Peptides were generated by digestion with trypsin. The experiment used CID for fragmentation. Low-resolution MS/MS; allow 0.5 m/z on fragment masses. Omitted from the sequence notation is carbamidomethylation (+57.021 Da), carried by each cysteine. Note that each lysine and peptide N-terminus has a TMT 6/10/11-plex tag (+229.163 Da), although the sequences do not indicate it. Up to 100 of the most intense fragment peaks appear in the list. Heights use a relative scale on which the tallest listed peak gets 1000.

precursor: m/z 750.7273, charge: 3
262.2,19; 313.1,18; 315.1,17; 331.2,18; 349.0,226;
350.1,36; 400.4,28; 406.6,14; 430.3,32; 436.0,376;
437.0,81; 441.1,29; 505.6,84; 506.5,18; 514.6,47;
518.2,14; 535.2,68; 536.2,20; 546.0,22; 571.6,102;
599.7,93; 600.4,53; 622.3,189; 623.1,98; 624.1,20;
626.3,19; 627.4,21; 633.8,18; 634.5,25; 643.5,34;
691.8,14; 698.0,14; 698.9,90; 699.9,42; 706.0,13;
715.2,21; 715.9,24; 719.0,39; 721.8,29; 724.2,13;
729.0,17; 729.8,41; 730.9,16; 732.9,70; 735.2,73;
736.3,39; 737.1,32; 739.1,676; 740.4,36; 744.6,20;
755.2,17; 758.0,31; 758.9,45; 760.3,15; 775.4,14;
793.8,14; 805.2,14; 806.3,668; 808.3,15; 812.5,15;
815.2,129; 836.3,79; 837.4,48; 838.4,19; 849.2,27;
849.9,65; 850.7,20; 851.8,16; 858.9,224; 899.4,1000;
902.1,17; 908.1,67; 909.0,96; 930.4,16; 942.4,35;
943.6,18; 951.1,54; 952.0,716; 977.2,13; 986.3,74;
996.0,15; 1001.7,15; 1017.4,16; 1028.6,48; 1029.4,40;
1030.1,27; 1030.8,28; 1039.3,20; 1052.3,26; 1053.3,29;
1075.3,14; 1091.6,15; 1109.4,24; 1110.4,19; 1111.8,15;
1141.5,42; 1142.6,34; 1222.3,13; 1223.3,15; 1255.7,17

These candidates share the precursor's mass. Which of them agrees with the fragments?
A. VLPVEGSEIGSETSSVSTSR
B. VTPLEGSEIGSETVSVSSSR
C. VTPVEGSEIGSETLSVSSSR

Option C, VTPVEGSEIGSETLSVSSSR.

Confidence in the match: 99%
Assigned peaks:
* 349.0 = y(3)
* 436.0 = y(4)
* 535.2 = y(5)
* 622.3 = y(6)
* 735.2 = y(7)
* 836.3 = y(8)
* 1052.3 = y(10)
* 1109.4 = y(11)
* 430.3 = b(2)
* 899.4 = b(7)
* 1028.6 = b(8)
* 1141.5 = b(9)
* 571.6 = b(9)^2+
* 599.7 = b(10)^2+
* 815.2 = b(14)^2+
* 858.9 = b(15)^2+
* 908.1 = b(16)^2+
* 952.0 = b(17)^2+
* 698.9 = b(12)-H2O^2+
* 350.1 = y(3) 13C
* 437.0 = y(4) 13C
* 536.2 = y(5) 13C
* 623.1 = y(6) 13C
* 736.3 = y(7) 13C
* 837.4 = y(8) 13C
* 1110.4 = y(11) 13C
* 1142.6 = b(9) 13C